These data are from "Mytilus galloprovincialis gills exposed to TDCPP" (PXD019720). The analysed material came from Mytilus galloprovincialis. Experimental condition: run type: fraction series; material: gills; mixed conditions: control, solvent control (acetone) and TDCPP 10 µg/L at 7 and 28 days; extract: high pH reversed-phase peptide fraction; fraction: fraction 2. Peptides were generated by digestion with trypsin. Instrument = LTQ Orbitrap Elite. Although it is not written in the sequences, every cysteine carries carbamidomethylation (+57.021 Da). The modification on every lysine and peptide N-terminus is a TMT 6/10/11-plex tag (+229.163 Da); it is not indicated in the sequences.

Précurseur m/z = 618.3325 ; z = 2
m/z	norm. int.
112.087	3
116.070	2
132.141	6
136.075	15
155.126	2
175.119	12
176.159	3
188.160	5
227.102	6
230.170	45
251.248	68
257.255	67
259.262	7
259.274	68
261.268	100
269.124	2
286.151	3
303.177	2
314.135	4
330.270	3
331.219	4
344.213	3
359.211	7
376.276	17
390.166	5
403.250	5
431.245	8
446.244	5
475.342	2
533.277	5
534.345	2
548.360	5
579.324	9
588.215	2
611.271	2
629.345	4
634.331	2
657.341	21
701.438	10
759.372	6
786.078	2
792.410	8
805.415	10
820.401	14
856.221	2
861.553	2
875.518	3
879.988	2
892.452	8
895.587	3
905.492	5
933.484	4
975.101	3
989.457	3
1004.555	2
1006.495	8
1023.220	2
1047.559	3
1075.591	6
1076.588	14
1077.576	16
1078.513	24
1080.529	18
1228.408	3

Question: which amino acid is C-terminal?
It is arginine (R).

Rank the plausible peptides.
{"NSPEYIQR": "99%"}

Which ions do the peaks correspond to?
tag ion = 230.17; b4 = 657.34; imm(Y) = 136.08; b5 = 820.40; y1 = 175.12; y6 = 805.42; y4 = 579.32; b2 = 431.25; a5 = 792.41; y7 = 892.45; a2 = 403.25; a6 = 905.49; b6 = 933.48; a4 = 629.35; y2-NH3 = 286.15; imm(R-NH3) = 112.09; b1 = 344.21; y2 = 303.18